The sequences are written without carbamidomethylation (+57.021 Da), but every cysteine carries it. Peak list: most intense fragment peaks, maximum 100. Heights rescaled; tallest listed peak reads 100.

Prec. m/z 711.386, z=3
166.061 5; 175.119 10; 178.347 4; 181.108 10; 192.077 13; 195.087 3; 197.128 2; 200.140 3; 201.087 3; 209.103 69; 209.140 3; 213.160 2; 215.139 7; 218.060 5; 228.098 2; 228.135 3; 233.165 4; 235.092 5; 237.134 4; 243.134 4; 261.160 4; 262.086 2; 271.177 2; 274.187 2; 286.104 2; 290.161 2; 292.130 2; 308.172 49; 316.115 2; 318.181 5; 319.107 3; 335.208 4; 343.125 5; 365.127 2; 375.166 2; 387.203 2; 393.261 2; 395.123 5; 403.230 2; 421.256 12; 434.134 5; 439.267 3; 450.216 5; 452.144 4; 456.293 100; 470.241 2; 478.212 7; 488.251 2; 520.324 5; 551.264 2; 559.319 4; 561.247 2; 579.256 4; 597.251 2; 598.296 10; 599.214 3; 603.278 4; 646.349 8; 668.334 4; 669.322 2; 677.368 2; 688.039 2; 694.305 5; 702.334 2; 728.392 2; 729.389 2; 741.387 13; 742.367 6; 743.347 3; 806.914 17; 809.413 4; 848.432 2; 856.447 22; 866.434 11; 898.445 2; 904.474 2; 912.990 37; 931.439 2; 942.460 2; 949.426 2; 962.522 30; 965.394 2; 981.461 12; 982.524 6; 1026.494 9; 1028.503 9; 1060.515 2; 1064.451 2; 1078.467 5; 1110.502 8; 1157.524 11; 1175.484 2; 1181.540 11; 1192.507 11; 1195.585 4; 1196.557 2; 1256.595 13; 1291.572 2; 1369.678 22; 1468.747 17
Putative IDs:
1) AHVIVMGATNRPNSIDPALR - high
Mods: none | Chemical formula: C91H154N30O27S | Theoretical neutral mass: 2131.1320 Da | Explained intensity: 52% | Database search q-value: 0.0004 | Neutral mass: 2131.136 Da | Order not shown by the fragments: A1-H2, G7-A8, T9-R11, P12-D16, P17-L19
What each peak is:
175.119 y1+ +R
456.293 y4+ +PAL
982.524 y9+
677.368 y12++ +TNR
741.387 y14++ +GA
806.914 y15++ +M
856.447 y16++ +V
912.990 y17++ +I
962.522 y18++ +V
209.103 b2+ +AH
308.172 b3+ +V
421.256 b4+ +I
520.324 b5+ +V
271.177 y2-NH3+
439.267 y4-NH3+
904.474 y17-NH3++
290.161 b3-H2O+
181.108 a2+
393.261 a4+
209.140 internal HV-CO
213.160 internal VI
237.134 internal HV
Probably co-isolated: ELAEDGYSGVEVR (2+, m/z 712.34): b2+ 243.134, y2+ 274.187, y3+ 403.230, y5+ 559.319, y6+ 646.349, y7+ 809.413, y8+ 866.434, y9+ 981.461, y10+ 1110.502, y11+ 1181.540

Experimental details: Taxonomy: Arabidopsis thaliana. Recorded for this sample: material: whole seedlings; time: 11 days old. Digestion: trypsin. Fragmentation: HCD; instrument: Orbitrap Fusion Lumos.